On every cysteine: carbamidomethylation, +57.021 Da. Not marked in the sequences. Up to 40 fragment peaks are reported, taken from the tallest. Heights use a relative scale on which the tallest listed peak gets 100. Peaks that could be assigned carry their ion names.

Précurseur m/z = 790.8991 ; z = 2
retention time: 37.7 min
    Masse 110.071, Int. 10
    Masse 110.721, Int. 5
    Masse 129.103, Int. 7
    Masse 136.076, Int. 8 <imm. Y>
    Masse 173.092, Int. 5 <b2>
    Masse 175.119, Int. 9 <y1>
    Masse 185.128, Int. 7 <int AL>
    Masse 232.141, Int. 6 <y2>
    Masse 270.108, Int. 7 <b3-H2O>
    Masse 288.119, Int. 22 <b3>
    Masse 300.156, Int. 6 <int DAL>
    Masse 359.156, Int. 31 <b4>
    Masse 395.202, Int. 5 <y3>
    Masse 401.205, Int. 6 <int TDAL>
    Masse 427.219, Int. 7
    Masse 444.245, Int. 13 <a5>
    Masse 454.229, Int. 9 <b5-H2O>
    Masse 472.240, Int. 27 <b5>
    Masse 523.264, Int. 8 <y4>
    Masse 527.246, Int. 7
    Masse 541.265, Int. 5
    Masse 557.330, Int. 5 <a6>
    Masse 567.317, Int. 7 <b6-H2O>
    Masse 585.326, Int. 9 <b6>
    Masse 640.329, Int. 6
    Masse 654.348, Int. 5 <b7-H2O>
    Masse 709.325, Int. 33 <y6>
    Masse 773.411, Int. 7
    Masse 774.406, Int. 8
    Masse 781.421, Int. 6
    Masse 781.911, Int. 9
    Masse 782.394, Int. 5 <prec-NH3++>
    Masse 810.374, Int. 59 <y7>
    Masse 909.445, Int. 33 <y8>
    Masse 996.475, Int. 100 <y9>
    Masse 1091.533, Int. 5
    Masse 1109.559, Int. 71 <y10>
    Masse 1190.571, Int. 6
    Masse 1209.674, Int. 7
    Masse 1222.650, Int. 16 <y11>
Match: ATDALLSVTGEQYGR 99%
Mods: none
Elemental formula: C67H109N19O25
Theoretical neutral mass: 1579.7842 Da
Error: -0.3 ppm
Intensity explained: 84%
Bonds covered: 12 of 14
Residues whose order the peaks leave open: A1-T2, G10-E11

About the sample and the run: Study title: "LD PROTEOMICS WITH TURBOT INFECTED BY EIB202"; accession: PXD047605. Sample from Scophthalmus maximus. Liver homogenised in sucrose buffer, lipid droplets purified by ultracentrifugation and washing, proteins extracted; 4D label-free LC-MS/MS on Q Exactive HF. Experimental condition: material: liver lipid droplets; time: 48 hours post-injection; treatment: PBS injection (control). The enzyme used for digestion was trypsin. Instrument: Q Exactive HF (fragmentation by HCD).